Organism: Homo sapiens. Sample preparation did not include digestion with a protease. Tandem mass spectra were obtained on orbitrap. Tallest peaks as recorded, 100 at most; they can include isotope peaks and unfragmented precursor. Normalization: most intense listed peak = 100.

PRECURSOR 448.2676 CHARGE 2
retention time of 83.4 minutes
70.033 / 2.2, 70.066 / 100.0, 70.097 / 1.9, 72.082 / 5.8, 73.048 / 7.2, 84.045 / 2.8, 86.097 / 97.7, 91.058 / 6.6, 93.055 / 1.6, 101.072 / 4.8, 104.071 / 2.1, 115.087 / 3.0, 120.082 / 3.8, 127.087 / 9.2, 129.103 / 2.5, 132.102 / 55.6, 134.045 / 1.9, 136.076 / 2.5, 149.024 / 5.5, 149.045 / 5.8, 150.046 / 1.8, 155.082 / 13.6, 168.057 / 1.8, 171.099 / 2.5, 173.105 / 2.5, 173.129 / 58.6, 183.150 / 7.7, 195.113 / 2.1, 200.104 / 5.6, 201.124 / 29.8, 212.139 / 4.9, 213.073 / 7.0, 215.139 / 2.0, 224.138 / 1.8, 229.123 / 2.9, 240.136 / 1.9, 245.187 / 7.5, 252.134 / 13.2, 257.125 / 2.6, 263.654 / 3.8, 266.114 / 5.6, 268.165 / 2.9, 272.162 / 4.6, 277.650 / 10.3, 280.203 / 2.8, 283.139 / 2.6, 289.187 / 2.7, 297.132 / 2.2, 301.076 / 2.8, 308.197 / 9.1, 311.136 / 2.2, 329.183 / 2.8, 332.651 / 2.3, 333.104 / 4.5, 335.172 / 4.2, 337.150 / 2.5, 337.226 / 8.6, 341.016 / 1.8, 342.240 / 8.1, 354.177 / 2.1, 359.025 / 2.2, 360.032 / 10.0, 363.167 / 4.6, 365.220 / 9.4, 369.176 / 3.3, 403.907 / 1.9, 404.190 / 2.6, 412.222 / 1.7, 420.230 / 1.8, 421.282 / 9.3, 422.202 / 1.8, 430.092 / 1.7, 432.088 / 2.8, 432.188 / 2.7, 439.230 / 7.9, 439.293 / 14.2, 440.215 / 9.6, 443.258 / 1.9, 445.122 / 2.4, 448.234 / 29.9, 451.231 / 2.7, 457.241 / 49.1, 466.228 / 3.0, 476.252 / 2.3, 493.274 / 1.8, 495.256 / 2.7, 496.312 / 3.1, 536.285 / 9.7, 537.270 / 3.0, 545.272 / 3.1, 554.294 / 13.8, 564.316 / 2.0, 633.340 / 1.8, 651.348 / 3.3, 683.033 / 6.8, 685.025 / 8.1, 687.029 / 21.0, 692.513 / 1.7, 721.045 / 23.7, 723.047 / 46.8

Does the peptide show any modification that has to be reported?
No modifications to list.

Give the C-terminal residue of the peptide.
Leucine or isoleucine, L/I.

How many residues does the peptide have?
It has 9 residues.

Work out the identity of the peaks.
132.10 is y1 +L | 245.19 is y2 +L | 342.24 is y3 +P | 439.29 is y4 +P | 496.31 is y5 +G | 201.12 is b2 +SL | 272.16 is b3 +A | 457.24 is b5 +QG | 554.29 is b6 +P | 651.35 is b7 +P | 421.28 is y4-18 | 439.23 is b5-18 | 440.22 is b5-17 | 536.29 is b6-18 | 537.27 is b6-17 | 633.34 is b7-18 | 173.13 is a2 | 127.09 is GP-28 internal | 155.08 is GP internal | 195.11 is PP internal | 200.10 is AQ internal | 252.13 is GPP internal | 257.13 is AQG internal | 283.14 is QGP internal | 308.20 is PPL internal | 354.18 is AQGP internal | 365.22 is GPPL internal | 70.07 is immonium P | 84.05 is immonium Q-17 | 86.10 is immonium L/I | 101.07 is immonium Q

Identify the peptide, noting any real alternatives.
SLAQGPPLL [very strong]

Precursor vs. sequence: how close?
m/z (calc) = 448.2660; error = +3.5 ppm.